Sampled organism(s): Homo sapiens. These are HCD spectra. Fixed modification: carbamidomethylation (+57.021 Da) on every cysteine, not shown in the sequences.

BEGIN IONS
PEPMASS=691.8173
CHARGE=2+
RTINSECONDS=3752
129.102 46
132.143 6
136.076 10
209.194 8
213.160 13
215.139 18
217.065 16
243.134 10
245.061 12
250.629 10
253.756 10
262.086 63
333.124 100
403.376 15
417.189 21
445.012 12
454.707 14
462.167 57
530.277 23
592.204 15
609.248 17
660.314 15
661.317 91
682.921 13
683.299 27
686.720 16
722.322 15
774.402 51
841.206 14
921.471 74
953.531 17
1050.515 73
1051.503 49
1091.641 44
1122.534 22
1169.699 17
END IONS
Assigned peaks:
m/z 245.061: b2-NH3
m/z 262.086: b2
m/z 333.124: b3
m/z 417.189: y3
m/z 462.167: b4
m/z 530.277: y4
m/z 592.204: b5-NH3
m/z 661.317: y5
m/z 683.299: precursor-NH3 2+
m/z 722.322: b6
m/z 774.402: y6
m/z 921.471: y7
m/z 1050.515: y8
Call: M[Oxidation]NAEFIMLNHF (almost certain)
Mods: oxidation on M1
Theoretical neutral mass: 1381.6159 Da
Error: +3.0 ppm
Protein match: Zinc phosphodiesterase ELAC protein 2 (ELAC2, Q9BQ52)
Residues: 715-725